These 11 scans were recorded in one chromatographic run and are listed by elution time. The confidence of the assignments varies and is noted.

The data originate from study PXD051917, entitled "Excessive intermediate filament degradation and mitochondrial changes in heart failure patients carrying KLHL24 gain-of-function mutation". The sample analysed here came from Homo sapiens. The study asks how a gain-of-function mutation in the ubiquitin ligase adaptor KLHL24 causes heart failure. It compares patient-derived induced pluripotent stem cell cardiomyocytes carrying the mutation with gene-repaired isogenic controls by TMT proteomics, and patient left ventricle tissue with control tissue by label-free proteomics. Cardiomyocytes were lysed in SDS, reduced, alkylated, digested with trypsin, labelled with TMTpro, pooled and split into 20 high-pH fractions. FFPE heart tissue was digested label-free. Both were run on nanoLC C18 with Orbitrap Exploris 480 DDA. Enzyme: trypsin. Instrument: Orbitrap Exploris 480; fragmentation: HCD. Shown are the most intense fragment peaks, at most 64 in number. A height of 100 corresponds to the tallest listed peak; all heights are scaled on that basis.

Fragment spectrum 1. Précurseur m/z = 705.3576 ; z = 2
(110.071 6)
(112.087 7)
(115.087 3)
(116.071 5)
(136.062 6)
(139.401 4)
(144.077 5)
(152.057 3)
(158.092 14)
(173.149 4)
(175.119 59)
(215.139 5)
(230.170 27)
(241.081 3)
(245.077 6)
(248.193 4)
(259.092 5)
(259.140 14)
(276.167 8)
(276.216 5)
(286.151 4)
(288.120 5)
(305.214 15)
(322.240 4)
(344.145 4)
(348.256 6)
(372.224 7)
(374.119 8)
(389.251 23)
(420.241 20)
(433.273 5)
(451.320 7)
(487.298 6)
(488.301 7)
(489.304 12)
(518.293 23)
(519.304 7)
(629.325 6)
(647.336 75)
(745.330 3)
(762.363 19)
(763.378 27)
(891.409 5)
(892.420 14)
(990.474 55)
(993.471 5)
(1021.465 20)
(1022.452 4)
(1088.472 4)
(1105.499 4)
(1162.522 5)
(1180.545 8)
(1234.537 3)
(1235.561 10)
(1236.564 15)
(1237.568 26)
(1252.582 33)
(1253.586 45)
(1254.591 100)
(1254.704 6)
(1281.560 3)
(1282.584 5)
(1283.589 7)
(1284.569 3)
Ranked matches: {"[TMTpro]-DVEDEELTR": "99%"}
Bond coverage: 8 of 8 | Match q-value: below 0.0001
Assignments:
ion	m/z
y1	175.119
y2	276.167
y3	389.251
y4	518.293
y5	647.336
y6	762.363
y7	891.409
y8	990.474
b1	420.241
b4	763.378
b5	892.420
b6	1021.465
y1-NH3	158.092
y2-NH3	259.140
y3-NH3	372.224
y5-H2O	629.325
y6-NH3	745.330
a6	993.471
int. LT	215.139
int. EE-H2O	241.081
int. ED	245.077
int. EE	259.092
int. VED	344.145
int. EDE	374.119
imm. R-NH3	112.087
cleaved tag	305.214

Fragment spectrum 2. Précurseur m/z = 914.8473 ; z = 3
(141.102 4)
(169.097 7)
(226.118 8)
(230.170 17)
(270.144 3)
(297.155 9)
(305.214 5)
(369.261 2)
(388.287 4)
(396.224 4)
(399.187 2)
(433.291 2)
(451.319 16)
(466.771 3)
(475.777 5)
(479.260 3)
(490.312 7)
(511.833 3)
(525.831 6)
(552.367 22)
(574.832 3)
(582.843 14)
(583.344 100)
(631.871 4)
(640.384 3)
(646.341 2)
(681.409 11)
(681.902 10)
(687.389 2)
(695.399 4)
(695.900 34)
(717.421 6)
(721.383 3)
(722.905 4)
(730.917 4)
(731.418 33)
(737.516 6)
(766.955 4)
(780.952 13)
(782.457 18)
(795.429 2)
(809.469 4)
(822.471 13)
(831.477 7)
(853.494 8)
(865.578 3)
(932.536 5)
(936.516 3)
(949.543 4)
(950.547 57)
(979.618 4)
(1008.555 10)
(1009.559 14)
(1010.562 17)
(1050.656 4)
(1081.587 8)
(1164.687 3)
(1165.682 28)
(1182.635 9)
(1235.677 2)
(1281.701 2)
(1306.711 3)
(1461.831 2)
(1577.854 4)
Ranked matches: {"[TMTpro]-K[TMTpro]QNADPQAVTMPATETK[TMTpro]": "99%"}
Bond coverage: 16 of 16 | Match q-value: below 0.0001
Assignments:
ion	m/z
y1	451.319
y2	552.367
y3	681.409
y4	782.457
y5	853.494
y6	950.547
y6++	475.777
y7	1081.587
y8	1182.635
y9	1281.701
y12	1577.854
b1	737.516
b1++	369.261
b2	865.578
b2++	433.291
b3	979.618
b3++	490.312
b4	1050.656
b4++	525.831
b5	1165.682
b5++	583.344
b6++	631.871
b7++	695.900
b8	1461.831
b8++	731.418
b9++	780.952
b10++	831.477
y6-H2O	932.536
y6-H2O++	466.771
b5-NH3++	574.832
b7-NH3++	687.389
b8-NH3++	722.905
b10-H2O++	822.471
b12-H2O++	936.516
int. PA-CO	141.102
int. PA	169.097
int. PQ	226.118
int. PAT	270.144
int. PQA	297.155
int. PQAV	396.224
int. PATE	399.187
cleaved tag	305.214

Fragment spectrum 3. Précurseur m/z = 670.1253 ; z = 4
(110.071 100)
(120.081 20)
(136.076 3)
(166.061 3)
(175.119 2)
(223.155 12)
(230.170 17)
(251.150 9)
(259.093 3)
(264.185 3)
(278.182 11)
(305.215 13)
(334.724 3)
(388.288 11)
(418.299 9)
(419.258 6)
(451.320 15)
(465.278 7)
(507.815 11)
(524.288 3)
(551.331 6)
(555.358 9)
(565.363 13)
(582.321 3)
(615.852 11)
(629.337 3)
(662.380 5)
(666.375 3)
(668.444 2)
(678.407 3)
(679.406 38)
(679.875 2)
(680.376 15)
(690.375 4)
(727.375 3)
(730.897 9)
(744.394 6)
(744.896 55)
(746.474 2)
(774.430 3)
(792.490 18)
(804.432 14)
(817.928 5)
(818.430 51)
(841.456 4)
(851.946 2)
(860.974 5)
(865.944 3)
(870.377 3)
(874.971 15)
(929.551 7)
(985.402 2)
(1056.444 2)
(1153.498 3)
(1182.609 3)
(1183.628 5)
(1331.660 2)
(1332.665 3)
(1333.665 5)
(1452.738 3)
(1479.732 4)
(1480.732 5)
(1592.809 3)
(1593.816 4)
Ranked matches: {"[TMTpro]-NYK[TMTpro]SEEEFIHINNK[TMTpro]": "99%"}
Bond coverage: 13 of 13 | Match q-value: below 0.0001
Assignments:
ion	m/z
y1	451.320
y2	565.363
y3	679.406
y4	792.490
y5	929.551
y5++	465.278
b1	419.258
b2	582.321
b3++	507.815
b4++	551.331
b5++	615.852
b6++	680.376
b7++	744.896
b8++	818.430
b9++	874.971
b10+++	629.337
y3-NH3	662.380
int. IH-CO	223.155
int. IH	251.150
int. EE	259.093
imm. H	110.071
imm. F	120.081
imm. Y	136.076
cleaved tag	305.215
Probable second peptide in the scan: [TMTpro]-LHLVSPADSGEYVC[Carbamidomethyl]R (3+, m/z 669.68): y1 175.119, b2 555.358, b3 668.444, y7 870.377, y8 985.402, y9 1056.444, y10 1153.498

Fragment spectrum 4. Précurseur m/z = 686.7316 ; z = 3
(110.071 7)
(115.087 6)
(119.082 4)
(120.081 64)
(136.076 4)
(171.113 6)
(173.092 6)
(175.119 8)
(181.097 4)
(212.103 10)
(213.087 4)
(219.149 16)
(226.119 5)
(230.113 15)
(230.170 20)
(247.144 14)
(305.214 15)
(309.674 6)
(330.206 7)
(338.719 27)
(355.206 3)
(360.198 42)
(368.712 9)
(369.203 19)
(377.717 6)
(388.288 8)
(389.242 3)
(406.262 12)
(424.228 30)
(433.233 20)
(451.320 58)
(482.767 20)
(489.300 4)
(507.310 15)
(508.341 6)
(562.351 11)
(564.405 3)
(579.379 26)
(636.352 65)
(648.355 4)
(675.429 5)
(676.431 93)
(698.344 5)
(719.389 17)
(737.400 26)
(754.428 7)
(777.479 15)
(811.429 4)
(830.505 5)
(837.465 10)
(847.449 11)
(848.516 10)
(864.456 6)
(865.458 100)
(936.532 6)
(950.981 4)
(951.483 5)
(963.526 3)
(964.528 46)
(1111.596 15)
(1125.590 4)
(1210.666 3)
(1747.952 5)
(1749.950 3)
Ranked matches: {"[TMTpro]-TTETQVFVATPQK[TMTpro]": "99%"}
Bond coverage: 12 of 12 | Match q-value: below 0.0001
Assignments:
ion	m/z
y1	451.320
y2	579.379
y3	676.431
y3++	338.719
y4	777.479
y4++	389.242
y5	848.516
b1	406.262
b2	507.310
b3	636.352
b4	737.400
b5	865.458
b6	964.528
b7	1111.596
b8	1210.666
y2-NH3	562.351
y3-NH3++	330.206
y5-H2O	830.505
b2-H2O	489.300
b4-H2O	719.389
b5-H2O	847.449
a5	837.465
a6	936.532
int. VA	171.113
int. AT	173.092
int. TQ-H2O	212.103
int. VF-CO	219.149
int. PQ	226.119
int. TQ	230.113
int. VF	247.144
imm. F	120.081
cleaved tag	305.214

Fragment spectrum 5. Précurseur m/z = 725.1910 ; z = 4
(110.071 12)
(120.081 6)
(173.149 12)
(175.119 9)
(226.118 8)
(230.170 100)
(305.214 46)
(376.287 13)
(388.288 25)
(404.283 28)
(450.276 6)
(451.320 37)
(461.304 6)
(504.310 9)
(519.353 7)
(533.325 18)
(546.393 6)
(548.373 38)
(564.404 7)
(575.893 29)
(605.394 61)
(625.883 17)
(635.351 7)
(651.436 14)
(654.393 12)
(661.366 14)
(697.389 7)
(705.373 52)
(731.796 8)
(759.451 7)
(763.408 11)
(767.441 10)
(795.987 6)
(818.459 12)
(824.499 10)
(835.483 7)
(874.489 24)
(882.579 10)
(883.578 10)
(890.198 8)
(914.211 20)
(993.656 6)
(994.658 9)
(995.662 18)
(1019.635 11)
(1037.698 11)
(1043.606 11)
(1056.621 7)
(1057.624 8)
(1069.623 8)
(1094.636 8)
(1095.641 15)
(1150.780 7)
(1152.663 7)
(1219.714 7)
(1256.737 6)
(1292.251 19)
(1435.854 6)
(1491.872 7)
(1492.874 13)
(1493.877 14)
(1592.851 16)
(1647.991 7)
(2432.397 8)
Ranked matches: {"[TMTpro]-VEGDLK[TMTpro]GPEVDIK[TMTpro]GPK[TMTpro]": "50%", "[TMTpro]-VEGDLK[TMTpro]GPEVDLK[TMTpro]GPK[TMTpro]": "50%"}
Assignments under the best match:
ion	m/z
y1	451.320
y2	548.373
y3	605.394
y4	1037.698
y4++	519.353
y5	1150.780
y5++	575.893
y9++	795.987
y10	1647.991
y10++	824.499
y12+++	731.796
b1	404.283
b2	533.325
b4	705.373
b5	818.459
b6++	625.883
b7++	654.393
b9++	767.441
b11++	874.489
a1	376.287
int. LK[TMTpro]	546.393
cleaved tag	305.214

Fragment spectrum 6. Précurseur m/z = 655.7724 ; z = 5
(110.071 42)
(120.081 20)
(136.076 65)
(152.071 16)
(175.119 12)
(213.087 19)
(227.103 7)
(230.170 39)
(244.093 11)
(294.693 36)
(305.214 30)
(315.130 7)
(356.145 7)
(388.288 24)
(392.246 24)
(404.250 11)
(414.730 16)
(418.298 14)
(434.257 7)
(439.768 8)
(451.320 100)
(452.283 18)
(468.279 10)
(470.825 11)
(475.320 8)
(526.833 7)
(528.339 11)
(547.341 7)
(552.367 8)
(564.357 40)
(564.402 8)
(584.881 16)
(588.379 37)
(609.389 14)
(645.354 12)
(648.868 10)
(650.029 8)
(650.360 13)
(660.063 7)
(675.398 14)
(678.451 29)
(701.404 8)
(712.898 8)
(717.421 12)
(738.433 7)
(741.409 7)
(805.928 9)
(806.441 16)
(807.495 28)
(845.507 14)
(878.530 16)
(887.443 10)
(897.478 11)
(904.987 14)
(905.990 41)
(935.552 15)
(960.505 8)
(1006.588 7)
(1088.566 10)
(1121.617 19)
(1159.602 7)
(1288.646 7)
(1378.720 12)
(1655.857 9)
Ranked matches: {"[TMTpro]-DVTK[TMTpro]EDQGEYSFVIDGK[TMTpro]K[TMTpro]": "99%"}
Bond coverage: 9 of 17 | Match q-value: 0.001
Assignments:
ion	m/z
y1	451.320
y3++	470.825
y4++	528.339
y5++	584.881
b4++	526.833
b6++	648.868
b7++	712.898
b8++	741.409
b9++	805.928
a1	392.246
int. QGE	315.130
imm. F	120.081
imm. Y	136.076
cleaved tag	305.214

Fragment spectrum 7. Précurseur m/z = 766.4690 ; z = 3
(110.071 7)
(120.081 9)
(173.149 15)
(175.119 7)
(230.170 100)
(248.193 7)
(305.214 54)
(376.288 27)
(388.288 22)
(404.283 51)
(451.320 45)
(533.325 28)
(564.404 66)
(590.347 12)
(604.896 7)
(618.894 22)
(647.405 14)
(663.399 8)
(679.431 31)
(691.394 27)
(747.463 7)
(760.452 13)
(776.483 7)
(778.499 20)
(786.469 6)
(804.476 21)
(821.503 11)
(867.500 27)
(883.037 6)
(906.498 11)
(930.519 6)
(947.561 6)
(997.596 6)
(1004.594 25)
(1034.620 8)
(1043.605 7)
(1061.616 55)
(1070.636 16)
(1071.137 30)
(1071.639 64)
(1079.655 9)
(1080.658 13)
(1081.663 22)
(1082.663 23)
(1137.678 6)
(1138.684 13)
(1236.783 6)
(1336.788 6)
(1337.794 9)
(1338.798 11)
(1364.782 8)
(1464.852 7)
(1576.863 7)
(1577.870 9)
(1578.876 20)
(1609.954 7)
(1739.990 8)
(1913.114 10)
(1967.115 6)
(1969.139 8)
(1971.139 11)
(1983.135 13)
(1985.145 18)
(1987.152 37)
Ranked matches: {"[TMTpro]-VEGTLK[TMTpro]GPEVDLK[TMTpro]": "99%"}
Bond coverage: 11 of 12 | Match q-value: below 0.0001
Assignments:
ion	m/z
y1	451.320
y2	564.404
y3	679.431
y4	778.499
y6	1004.594
y7	1061.616
y8++	747.463
y11++	883.037
y12++	947.561
b1	404.283
b2	533.325
b3	590.347
b4	691.394
b5	804.476
b6	1236.783
b6++	618.894
b7++	647.405
b9++	760.452
b11++	867.500
y7-H2O	1043.605
b5-H2O	786.469
a1	376.288
a4	663.399
a5	776.483
cleaved tag	305.214

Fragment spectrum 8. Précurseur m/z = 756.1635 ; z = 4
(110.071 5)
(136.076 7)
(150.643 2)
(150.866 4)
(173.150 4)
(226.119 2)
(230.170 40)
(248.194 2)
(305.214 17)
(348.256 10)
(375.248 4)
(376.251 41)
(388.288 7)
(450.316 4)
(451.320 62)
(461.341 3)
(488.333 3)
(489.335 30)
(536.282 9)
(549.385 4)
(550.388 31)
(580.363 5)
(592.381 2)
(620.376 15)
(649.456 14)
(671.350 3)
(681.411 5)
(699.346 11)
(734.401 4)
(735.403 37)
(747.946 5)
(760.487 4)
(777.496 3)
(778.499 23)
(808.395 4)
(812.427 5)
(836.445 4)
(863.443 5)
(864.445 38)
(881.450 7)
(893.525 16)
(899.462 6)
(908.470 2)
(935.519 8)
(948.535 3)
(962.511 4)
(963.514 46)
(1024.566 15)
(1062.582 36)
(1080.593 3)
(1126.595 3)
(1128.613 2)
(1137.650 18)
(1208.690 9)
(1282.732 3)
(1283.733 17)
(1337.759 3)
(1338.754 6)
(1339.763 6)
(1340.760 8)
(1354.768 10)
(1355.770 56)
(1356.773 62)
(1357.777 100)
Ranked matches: {"[TMTpro]-AC[Carbamidomethyl]YLSINPQK[TMTpro]DEALETEK[TMTpro]": "99%"}
Bond coverage: 9 of 17 | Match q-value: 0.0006
Assignments:
ion	m/z
y1	451.320
y2	580.363
y3	681.411
y11++	948.535
b1	376.251
b2	536.282
b3	699.346
b4	812.427
b5	899.462
b7	1126.595
b5-H2O	881.450
a1	348.256
a3	671.350
imm. Y	136.076
cleaved tag	305.214
Probable second peptide in the scan: [TMTpro]-ALMDEVVK[TMTpro] (2+, m/z 756.95): b2 489.335, y2 550.388, b3 620.376, y3 649.456, b4 735.403, y4 778.499, b5 864.445, y5 893.525, b6 963.514, y6 1024.566, b7 1062.582, y7 1137.650

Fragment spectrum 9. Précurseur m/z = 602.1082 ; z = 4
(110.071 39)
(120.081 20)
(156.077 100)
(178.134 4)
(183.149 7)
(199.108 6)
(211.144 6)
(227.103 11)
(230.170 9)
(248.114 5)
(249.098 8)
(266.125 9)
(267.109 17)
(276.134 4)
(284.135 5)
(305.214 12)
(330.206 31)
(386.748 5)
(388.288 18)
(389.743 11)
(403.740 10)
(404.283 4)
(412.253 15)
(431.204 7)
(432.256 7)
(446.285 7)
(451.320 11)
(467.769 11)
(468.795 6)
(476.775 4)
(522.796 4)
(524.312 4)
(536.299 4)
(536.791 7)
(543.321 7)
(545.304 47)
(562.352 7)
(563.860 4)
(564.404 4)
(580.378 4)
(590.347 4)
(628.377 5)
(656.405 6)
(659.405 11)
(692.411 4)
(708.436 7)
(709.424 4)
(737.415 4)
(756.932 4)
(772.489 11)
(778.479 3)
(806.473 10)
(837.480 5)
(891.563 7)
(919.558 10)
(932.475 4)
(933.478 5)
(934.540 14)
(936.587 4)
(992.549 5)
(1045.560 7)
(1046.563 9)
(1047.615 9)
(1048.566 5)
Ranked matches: {"[TMTpro]-K[TMTpro]FLEEQEITDLK[TMTpro]": "90%"}
Bond coverage: 6 of 11 | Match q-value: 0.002
Assignments:
ion	m/z
y1	451.320
y2	564.404
b4++	563.860
b5++	628.377
b6++	692.411
b7++	756.932
imm. F	120.081
cleaved tag	305.214

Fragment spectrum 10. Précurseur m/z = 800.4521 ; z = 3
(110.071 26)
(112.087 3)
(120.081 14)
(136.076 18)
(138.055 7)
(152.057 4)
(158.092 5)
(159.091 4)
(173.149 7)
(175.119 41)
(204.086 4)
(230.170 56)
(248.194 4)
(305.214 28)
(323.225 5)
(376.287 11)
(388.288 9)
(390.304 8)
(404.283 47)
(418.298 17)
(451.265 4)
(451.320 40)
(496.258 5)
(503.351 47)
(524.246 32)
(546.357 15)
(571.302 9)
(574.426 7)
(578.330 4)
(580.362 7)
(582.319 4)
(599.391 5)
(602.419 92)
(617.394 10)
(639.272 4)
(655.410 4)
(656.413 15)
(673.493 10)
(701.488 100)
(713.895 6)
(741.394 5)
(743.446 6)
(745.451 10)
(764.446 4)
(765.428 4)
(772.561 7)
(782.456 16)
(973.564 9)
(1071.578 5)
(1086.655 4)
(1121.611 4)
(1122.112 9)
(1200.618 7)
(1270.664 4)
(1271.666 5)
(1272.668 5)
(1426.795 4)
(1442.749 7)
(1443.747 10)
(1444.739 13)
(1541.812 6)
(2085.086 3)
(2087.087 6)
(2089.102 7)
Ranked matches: {"[TMTpro]-LQAQLDLIEK[TMTpro]DYADR": "99%"}
Bond coverage: 12 of 14 | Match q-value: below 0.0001
Assignments:
ion	m/z
y1	175.119
y4	524.246
y5	639.272
y6	1071.578
y7	1200.618
y9	1426.795
y9++	713.895
y10	1541.812
b1	418.298
b2	546.357
b3	617.394
b4	745.451
b6	973.564
b7	1086.655
y1-NH3	158.092
a1	390.304
imm. R-NH3	112.087
imm. Y	136.076
cleaved tag	305.214

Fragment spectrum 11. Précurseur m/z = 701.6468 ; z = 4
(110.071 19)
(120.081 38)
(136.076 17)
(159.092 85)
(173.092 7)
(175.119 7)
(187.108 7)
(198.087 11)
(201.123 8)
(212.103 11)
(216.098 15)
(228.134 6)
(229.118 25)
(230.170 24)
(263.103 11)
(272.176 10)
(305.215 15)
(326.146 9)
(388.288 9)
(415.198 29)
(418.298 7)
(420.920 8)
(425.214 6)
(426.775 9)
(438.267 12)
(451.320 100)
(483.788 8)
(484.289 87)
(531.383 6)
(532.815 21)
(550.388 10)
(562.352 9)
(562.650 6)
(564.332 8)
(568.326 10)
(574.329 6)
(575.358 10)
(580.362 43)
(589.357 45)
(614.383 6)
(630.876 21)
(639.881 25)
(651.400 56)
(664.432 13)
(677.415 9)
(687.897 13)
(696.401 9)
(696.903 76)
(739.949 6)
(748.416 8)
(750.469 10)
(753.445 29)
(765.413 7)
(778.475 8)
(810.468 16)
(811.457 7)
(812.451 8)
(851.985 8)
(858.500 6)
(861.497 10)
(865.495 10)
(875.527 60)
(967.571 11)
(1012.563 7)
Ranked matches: {"[TMTpro]-K[TMTpro]DDPLTNLNTAFDVAEK[TMTpro]": "99%"}
Bond coverage: 14 of 16 | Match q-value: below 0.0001
Assignments:
ion	m/z
y1	451.320
y2	580.362
y3	651.400
y4	750.469
y5	865.495
y6	1012.563
b2++	426.775
b3	967.571
b3++	484.289
b4++	532.815
b5++	589.357
b6++	639.881
b7++	696.903
b8++	753.445
b9++	810.468
y2-H2O	562.352
b6-H2O++	630.876
b7-H2O++	687.897
b10-H2O++	851.985
int. TA	173.092
int. TN-H2O	198.087
int. TN	216.098
int. NL	228.134
int. FD	263.103
imm. F	120.081
cleaved tag	305.215